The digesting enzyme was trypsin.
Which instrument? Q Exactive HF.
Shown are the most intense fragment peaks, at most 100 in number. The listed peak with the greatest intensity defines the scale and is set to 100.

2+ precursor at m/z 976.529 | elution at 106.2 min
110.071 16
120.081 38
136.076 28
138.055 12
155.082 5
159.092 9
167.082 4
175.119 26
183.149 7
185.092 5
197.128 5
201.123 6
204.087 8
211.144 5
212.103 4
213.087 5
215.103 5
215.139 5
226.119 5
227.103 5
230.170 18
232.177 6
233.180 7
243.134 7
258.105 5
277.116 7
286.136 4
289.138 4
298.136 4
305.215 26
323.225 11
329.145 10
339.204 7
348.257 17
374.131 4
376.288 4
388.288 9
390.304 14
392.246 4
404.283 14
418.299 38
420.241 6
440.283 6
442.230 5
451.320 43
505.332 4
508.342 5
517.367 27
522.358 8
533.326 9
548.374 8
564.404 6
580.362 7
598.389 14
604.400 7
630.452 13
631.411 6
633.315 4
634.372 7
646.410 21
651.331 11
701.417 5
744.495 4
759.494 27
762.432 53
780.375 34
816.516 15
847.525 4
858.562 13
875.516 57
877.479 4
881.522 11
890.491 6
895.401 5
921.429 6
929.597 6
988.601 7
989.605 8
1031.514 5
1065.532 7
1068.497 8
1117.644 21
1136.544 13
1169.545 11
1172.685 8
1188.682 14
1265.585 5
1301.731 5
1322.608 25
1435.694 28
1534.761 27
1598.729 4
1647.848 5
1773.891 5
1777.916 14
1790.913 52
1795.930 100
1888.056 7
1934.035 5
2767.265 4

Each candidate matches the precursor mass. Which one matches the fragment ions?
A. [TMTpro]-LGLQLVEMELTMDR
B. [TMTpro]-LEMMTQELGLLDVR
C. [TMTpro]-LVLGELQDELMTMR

Option C, [TMTpro]-LVLGELQDELMTMR. b and y ions matched in the spectrum: 6 for A, 4 for B and 16 for C.

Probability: 99%
Assigned peaks: 418.299 b1; 780.375 y6; 1435.694 y12; 1534.761 y13; 517.367 b2; 175.119 y1; 305.215 cleaved tag; 1322.608 y11; 816.516 b5; 390.304 a1; 1136.544 y9; 630.452 b3; 651.331 y5; 1172.685 b8; 929.597 b6; 1265.585 y10; 895.401 y7; 1301.731 b9; 633.315 y5-H2O